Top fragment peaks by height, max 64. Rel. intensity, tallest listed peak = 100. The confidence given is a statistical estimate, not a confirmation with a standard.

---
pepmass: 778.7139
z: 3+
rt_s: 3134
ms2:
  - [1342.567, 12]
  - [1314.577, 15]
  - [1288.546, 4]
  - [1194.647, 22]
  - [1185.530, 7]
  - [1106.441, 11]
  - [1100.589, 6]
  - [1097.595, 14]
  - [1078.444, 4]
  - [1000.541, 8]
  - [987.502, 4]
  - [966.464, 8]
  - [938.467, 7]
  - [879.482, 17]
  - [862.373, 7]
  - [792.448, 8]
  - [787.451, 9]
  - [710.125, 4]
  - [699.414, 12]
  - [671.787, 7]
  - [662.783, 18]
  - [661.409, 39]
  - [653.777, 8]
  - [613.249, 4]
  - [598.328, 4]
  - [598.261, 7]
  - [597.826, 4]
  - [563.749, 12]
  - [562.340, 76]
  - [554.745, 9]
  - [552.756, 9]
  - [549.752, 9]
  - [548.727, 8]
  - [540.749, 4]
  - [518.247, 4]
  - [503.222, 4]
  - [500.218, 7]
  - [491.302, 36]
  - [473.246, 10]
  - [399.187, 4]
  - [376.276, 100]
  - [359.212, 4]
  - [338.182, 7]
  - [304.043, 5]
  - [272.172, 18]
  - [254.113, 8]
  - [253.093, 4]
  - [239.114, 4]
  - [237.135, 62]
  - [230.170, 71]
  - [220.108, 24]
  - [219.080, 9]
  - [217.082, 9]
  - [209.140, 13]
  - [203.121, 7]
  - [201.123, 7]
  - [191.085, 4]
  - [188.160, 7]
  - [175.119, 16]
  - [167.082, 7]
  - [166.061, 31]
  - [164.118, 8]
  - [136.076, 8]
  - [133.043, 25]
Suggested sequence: VHTVRDEEC(cam)SELSMVADK(tmt) [0.99]
Precursor error: +0.2 ppm
Share of listed intensity explained: 63%
Backbone bonds with an ion: 11 of 17
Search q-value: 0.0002
Order taken from the database: V1-H2, V4-E8, S10-E11
Ion assignments:
m/z 376.276: y1
m/z 491.302: y2
m/z 562.340: y3
m/z 661.409: y4
m/z 792.448: y5
m/z 879.482: y6
m/z 237.135: b2
m/z 338.182: b3
m/z 966.464: b8
m/z 563.749: b9++
m/z 1342.567: b11
m/z 671.787: b11++
m/z 554.745: b9-H2O++
m/z 598.261: b10-H2O++
m/z 662.783: b11-H2O++
m/z 209.140: a2
m/z 938.467: a8
m/z 1314.577: a11
m/z 191.085: SM-CO internal
m/z 201.123: TV internal
m/z 217.082: SE internal
m/z 219.080: SM internal
m/z 239.114: HT internal
m/z 133.043: C(cam) immonium
m/z 230.170: tag ion

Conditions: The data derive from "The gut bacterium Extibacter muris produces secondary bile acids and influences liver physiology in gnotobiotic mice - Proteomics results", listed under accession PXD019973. Sample source (organism): Mus musculus. Recorded for this sample: material: liver. Proteolytic enzyme: trypsin. Spectra from Q Exactive HF.